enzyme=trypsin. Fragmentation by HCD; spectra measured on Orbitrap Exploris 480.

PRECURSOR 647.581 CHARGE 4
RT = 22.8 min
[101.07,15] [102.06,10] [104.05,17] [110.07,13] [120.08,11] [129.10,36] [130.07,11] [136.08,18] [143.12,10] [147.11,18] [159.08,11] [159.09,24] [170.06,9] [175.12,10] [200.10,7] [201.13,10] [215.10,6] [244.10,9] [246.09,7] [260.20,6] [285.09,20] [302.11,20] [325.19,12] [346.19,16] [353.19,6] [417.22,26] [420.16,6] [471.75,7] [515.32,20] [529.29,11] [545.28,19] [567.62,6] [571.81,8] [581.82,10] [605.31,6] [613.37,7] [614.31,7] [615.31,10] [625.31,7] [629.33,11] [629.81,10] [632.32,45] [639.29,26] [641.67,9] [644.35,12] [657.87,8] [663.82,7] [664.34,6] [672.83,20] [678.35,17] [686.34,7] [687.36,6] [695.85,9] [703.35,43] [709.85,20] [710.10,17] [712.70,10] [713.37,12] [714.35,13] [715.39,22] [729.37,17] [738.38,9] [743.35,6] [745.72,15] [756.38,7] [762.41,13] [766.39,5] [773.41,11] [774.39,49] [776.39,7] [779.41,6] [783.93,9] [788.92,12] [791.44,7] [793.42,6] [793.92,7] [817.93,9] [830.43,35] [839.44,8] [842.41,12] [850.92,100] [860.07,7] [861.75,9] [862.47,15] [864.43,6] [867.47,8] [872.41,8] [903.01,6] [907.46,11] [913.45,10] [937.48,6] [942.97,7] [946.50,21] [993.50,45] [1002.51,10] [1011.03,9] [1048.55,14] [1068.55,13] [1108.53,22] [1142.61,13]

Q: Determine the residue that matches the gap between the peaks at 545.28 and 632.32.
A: The two peaks differ by 87.04; this matches serine (S), residue mass 87.03.

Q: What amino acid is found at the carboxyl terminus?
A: It is arginine (R).

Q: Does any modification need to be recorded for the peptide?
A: Negative.

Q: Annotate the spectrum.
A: 175.12 [y1 +R] | 346.19 [y3 +GN] | 417.22 [y4 +A] | 545.28 [y5 +Q] | 632.32 [y6 +S] | 703.35 [y7 +A] | 774.39 [y8 +A] | 1002.51 [y10 +DI] | 715.39 [y14^2] | 839.44 [y23^3] | 614.31 [b5] | 743.35 [b6 +E] | 872.41 [b7 +E] | 629.33 [b11^2] | 672.83 [b12^2 +S] | 729.37 [b13^2 +L] | 793.42 [b14^2 +Q] | 850.92 [b15^2 +D] | 567.62 [b15^3] | 907.46 [b16^2 +I] | 605.31 [b16^3] | 942.97 [b17^2 +A] | 756.38 [y8-H2O] | 663.82 [b12-H2O^2] | 842.41 [b15-NH3^2] | 101.07 [imm Q] | 102.06 [imm E] | 159.09 [imm W] | 793.92 [b14^2 iso1]

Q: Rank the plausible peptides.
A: AWRAEEEKTGVSLQDIAASQAGNR
Est. probability: 0.99
Likely also present: WDYGEEPSALK, 2+, precursor 647.80. Ions: 147.11 [y1] | 260.20 [y2] | 302.11 [b2] | 515.32 [y5] | 773.41 [y7] | 830.43 [y8] | 993.50 [y9] | 1108.53 [y10]